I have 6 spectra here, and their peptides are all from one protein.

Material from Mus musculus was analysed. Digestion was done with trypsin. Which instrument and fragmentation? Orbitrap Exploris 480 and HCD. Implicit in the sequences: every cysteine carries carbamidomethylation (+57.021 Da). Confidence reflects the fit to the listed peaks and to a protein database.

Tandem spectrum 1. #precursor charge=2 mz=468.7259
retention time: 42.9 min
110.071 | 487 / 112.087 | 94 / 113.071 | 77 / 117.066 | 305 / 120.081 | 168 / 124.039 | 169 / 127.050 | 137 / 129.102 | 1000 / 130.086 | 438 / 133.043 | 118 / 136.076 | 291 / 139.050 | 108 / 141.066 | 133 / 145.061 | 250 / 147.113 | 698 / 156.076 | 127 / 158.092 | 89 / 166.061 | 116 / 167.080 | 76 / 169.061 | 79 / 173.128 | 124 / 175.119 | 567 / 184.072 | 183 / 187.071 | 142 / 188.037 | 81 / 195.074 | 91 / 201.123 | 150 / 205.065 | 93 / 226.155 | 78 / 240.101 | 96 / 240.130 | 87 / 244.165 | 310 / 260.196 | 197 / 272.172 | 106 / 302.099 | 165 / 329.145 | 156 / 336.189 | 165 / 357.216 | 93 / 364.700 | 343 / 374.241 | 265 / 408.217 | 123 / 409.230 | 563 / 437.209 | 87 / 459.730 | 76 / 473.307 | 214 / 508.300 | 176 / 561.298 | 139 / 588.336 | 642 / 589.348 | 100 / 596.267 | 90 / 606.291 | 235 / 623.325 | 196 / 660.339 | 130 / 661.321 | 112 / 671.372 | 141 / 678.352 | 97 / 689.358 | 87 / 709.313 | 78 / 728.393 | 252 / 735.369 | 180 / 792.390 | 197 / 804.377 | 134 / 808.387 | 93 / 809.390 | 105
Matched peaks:
| m/z | ion |
|---|---|
| 147.11 | y1 |
| 260.20 | y2 |
| 374.24 | y3 |
| 473.31 | y4 |
| 588.34 | y5 |
| 735.37 | y6 |
| 792.39 | y7 |
| 145.06 | b2 |
| 129.10 | y1-H2O |
| 130.09 | y1-NH3 |
| 357.22 | y3-NH3 |
| 671.37 | y6-CH4SO |
| 728.39 | y7-CH4SO |
| 127.05 | b2-H2O |
| 184.07 | b3-H2O |
| 117.07 | a2 |
| 329.15 | internal DVN |
Call: GSGM[Oxidation]DVNLK
Reliability: 99%

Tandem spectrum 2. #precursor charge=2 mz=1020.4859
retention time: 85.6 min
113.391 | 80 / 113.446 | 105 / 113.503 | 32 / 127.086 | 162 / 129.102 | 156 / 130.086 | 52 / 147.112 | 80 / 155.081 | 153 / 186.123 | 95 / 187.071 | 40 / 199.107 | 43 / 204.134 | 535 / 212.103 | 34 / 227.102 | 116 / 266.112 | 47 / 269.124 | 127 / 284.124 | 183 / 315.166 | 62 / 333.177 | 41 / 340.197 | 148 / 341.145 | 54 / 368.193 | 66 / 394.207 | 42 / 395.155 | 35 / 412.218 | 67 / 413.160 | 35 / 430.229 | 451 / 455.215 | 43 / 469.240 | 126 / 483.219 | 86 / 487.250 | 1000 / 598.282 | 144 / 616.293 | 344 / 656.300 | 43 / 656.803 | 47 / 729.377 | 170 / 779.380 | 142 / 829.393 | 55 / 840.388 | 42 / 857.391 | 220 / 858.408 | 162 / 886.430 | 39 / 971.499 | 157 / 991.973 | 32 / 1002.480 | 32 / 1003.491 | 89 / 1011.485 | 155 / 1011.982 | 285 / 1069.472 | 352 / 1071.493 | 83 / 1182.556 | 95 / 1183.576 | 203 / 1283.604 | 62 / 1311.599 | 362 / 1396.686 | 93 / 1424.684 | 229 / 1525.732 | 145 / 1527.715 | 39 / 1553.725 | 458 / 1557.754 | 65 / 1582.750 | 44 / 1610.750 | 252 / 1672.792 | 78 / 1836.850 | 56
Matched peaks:
| m/z | ion |
|---|---|
| 147.11 | y1 |
| 204.13 | y2 |
| 333.18 | y3 |
| 430.23 | y4 |
| 487.25 | y5 |
| 616.29 | y6 |
| 729.38 | y7 |
| 971.50 | y9 |
| 1183.58 | y11 |
| 1557.75 | y14 |
| 779.38 | y14++ |
| 1672.79 | y15 |
| 886.43 | y16++ |
| 991.97 | y18++ |
| 155.08 | b2 |
| 269.12 | b3 |
| 368.19 | b4 |
| 483.22 | b5 |
| 857.39 | b8 |
| 1069.47 | b10 |
| 1182.56 | b11 |
| 1311.60 | b12 |
| 656.30 | b12++ |
| 1424.68 | b13 |
| 1553.73 | b14 |
| 1610.75 | b15 |
| 1836.85 | b17 |
| 129.10 | y1-H2O |
| 130.09 | y1-NH3 |
| 186.12 | y2-H2O |
| 315.17 | y3-H2O |
| 412.22 | y4-H2O |
| 469.24 | y5-H2O |
| 598.28 | y6-H2O |
| 127.09 | a2 |
| 340.20 | a4 |
| 829.39 | a8 |
| 1283.60 | a12 |
| 1396.69 | a13 |
| 1525.73 | a14 |
| 1582.75 | a15 |
| 1011.49 | precursor-H2O++ |
| 1011.98 | precursor-NH3++ |
| 187.07 | internal EG |
| 199.11 | internal PE-CO |
| 212.10 | internal PN |
| 227.10 | internal PE |
| 266.11 | internal EGP-H2O |
| 284.12 | internal EGP |
| 341.15 | internal GPEG |
| 455.22 | internal PDIE |
| 656.80 | b12++ M+1 |
Call: GPNVDMSRPDIEIEGPEGK
Reliability: 99%

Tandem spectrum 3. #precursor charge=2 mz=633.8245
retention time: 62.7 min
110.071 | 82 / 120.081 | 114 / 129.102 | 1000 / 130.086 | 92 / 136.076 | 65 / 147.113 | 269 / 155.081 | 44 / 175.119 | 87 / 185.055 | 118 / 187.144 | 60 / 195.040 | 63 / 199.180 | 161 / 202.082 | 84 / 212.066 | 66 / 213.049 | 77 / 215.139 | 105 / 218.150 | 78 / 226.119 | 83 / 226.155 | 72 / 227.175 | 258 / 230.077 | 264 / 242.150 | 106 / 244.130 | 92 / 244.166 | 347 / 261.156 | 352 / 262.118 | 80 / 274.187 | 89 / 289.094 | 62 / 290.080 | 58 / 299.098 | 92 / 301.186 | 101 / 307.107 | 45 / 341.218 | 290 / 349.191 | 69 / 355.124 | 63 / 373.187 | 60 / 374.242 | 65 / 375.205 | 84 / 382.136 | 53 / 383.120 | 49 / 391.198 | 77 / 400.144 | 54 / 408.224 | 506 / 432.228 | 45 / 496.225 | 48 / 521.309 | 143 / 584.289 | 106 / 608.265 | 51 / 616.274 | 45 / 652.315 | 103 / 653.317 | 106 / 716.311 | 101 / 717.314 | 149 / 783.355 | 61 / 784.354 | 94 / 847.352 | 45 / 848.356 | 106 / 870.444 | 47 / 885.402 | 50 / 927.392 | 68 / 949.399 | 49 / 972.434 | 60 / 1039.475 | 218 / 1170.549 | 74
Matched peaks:
| m/z | ion |
|---|---|
| 147.11 | y1 |
| 244.17 | y2 |
| 375.21 | y3 |
| 1039.48 | y9 |
| 584.29 | y10++ |
| 129.10 | y1-H2O |
| 130.09 | y1-NH3 |
| 226.16 | y2-H2O |
| 136.08 | immonium Y |
Call: VKGEYDVTMPK
Reliability: 99%
Further peaks fit a co-eluting peptide: DNSTMGYM[Oxidation]MAK [z=2] - y2 218.15, b2 230.08, y3 349.19, y4 496.23, y6 716.31, y7 847.35

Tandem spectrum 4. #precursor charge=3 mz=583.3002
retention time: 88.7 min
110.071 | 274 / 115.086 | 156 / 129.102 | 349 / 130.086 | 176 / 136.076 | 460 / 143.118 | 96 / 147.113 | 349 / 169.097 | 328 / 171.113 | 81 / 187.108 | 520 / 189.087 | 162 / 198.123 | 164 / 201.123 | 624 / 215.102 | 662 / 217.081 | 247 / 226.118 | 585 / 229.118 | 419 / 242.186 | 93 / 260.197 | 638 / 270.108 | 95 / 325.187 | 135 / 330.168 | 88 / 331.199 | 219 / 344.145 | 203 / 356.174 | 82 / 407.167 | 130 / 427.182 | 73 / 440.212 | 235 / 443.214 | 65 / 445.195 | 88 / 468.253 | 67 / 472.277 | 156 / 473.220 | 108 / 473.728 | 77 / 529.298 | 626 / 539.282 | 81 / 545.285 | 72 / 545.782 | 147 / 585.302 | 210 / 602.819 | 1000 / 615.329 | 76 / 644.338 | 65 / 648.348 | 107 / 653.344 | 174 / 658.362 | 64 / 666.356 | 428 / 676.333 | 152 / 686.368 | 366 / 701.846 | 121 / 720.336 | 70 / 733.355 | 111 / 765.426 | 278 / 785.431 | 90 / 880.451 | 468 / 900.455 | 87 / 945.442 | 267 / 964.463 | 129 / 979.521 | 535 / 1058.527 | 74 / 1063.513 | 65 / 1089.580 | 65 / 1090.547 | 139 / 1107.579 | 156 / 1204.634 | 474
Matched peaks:
| m/z | ion |
|---|---|
| 147.11 | y1 |
| 260.20 | y2 |
| 472.28 | y4 |
| 529.30 | y5 |
| 666.36 | y6 |
| 765.43 | y7 |
| 880.45 | y8 |
| 979.52 | y9 |
| 1107.58 | y10 |
| 1204.63 | y11 |
| 602.82 | y11++ |
| 653.34 | y12++ |
| 215.10 | b2 |
| 443.21 | b4 |
| 129.10 | y1-H2O |
| 130.09 | y1-NH3 |
| 242.19 | y2-H2O |
| 648.35 | y6-H2O |
| 1090.55 | y10-NH3 |
| 545.29 | y10-H2O++ |
| 545.78 | y10-NH3++ |
| 644.34 | y12-H2O++ |
| 701.85 | y13-H2O++ |
| 187.11 | a2 |
| 189.09 | internal DT-CO |
| 198.12 | internal PQ-CO |
| 201.12 | internal DI-CO |
| 217.08 | internal DT |
| 226.12 | internal PQ |
| 229.12 | internal DI |
| 270.11 | internal GPD |
| 325.19 | internal PQV |
| 330.17 | internal IDT |
| 344.15 | internal DID |
| 407.17 | internal HGPD |
| 440.21 | internal PQVD |
| 445.20 | internal DIDT |
| 539.28 | internal PQVDV |
| 110.07 | immonium H |
Call: VDIDTPQVDVHGPDLK
Reliability: 99%

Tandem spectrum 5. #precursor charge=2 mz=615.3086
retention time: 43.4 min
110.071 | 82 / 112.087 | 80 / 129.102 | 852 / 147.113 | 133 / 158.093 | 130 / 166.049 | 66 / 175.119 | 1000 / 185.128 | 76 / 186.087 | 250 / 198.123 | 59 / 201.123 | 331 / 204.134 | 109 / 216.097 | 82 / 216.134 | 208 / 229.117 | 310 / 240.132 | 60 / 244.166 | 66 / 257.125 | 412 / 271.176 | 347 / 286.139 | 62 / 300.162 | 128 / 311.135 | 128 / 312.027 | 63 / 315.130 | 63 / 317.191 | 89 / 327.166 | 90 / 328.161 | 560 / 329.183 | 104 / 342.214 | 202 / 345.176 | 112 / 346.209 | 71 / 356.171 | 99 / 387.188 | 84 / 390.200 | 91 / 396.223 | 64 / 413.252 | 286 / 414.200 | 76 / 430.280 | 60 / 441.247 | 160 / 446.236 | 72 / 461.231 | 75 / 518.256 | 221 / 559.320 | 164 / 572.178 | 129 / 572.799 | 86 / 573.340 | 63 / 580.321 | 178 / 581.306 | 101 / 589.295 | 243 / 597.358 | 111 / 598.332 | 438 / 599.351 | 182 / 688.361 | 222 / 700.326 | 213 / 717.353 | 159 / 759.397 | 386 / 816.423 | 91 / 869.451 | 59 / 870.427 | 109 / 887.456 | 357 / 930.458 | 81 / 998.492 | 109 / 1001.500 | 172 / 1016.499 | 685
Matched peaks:
| m/z | ion |
|---|---|
| 147.11 | y1 |
| 204.13 | y2 |
| 390.20 | y4 |
| 461.23 | y5 |
| 518.26 | y6 |
| 589.30 | y7 |
| 717.35 | y8 |
| 816.42 | y9 |
| 930.46 | y10 |
| 1001.50 | y11 |
| 229.12 | b2 |
| 414.20 | b4 |
| 129.10 | y1-H2O |
| 700.33 | y8-NH3 |
| 201.12 | a2 |
Call: VEANVQAGAGEGK
Reliability: 99%

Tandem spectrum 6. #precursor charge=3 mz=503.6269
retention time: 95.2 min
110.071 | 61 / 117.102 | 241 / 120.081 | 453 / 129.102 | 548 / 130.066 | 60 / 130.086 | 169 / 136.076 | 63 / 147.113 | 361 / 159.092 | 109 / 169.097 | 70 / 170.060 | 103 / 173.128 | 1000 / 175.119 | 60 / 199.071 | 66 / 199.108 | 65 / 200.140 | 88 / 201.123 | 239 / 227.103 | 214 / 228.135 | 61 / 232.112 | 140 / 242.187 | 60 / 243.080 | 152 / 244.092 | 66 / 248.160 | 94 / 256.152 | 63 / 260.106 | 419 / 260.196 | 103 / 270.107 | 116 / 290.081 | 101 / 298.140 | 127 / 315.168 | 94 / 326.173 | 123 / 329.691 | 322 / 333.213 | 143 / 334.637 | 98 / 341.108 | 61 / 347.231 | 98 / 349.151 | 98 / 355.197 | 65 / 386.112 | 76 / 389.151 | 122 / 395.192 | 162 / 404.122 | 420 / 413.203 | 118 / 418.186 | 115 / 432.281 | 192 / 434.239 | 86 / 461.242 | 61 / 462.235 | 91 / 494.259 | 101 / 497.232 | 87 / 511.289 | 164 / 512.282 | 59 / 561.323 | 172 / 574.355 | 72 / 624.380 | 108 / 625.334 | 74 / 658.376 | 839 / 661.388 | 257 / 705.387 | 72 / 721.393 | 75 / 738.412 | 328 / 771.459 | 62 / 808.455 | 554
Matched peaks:
| m/z | ion |
|---|---|
| 147.11 | y1 |
| 333.21 | y3 |
| 432.28 | y4 |
| 561.32 | y5 |
| 658.38 | y6 |
| 329.69 | y6++ |
| 771.46 | y7 |
| 242.19 | b2 |
| 511.29 | b5 |
| 738.41 | b7 |
| 129.10 | y1-H2O |
| 130.09 | y1-NH3 |
| 494.26 | b5-NH3 |
| 721.39 | b7-NH3 |
| 270.11 | internal GPD |
| 326.17 | internal PDI |
| 413.20 | internal PEVS |
Call: LKGPDINLPEVSVK
Reliability: 99%

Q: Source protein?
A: AHNAK nucleoprotein (Ahnak, E9Q616).